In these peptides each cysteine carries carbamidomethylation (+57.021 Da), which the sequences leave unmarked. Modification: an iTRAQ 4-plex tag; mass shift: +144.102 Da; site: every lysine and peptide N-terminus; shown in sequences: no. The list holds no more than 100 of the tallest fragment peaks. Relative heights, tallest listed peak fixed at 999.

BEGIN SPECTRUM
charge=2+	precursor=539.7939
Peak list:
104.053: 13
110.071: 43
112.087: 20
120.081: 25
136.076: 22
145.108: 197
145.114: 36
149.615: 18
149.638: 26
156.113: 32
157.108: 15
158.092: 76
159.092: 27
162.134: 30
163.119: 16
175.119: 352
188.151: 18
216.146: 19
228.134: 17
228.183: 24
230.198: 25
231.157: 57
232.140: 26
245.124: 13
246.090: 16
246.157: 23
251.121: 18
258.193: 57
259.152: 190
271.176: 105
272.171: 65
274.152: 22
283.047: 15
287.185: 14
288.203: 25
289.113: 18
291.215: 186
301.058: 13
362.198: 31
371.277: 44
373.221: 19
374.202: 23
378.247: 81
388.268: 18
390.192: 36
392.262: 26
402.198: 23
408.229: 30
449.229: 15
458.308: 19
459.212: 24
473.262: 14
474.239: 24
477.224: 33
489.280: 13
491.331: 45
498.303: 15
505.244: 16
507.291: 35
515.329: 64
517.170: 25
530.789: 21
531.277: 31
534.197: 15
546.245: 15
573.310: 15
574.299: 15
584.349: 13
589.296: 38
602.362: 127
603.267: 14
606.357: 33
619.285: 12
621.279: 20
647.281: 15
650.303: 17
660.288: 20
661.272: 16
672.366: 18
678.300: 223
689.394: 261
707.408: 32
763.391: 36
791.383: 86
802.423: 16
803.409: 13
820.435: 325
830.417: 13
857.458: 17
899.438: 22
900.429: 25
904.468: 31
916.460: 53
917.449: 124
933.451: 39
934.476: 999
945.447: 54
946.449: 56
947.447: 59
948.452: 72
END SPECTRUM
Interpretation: NMSSGGILR, probability 0.99
Elemental formula: C41[13C]3H79N14[15N]O14S
Calculated monoisotopic mass: 1077.5723 Da
Error: +0.9 ppm
Bonds covered: 8 of 8
From protein: Lipopolysaccharide-responsive and beige-like anchor protein (Lrba, Q9ESE1)
Taxon: Mus musculus
Measured neutral mass: 1077.573 Da
Assigned peaks:
104.053 M immonium
112.087 R-NH3 immonium
145.108 intact tag
157.108 y1-H2O
158.092 y1-NH3
175.119 y1
228.134 int GGI
231.157 a1
259.152 b1
271.176 y2-NH3
288.203 y2
289.113 int SSGG
362.198 a2
390.192 b2
449.229 a3
458.308 y4
459.212 b3-H2O
477.224 b3
498.303 y5-NH3
515.329 y5
530.789 parent-H2O++
531.277 parent-NH3++
546.245 b4-H2O
584.349 y6-H2O
602.362 y6
603.267 b5-H2O
621.279 b5
650.303 a6
660.288 b6-H2O
661.272 b6-NH3
672.366 y7-NH3
678.300 b6
689.394 y7
763.391 a7
791.383 b7
802.423 y8-H2O
803.409 y8-NH3
820.435 y8
904.468 b8

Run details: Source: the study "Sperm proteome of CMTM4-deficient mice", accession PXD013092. Organism: Mus musculus. Experimental condition: material: sperm; itraq mix: Cmtm4 knockout and wild type. The peptides come from proteins digested with trypsin. Data acquired on Q Exactive.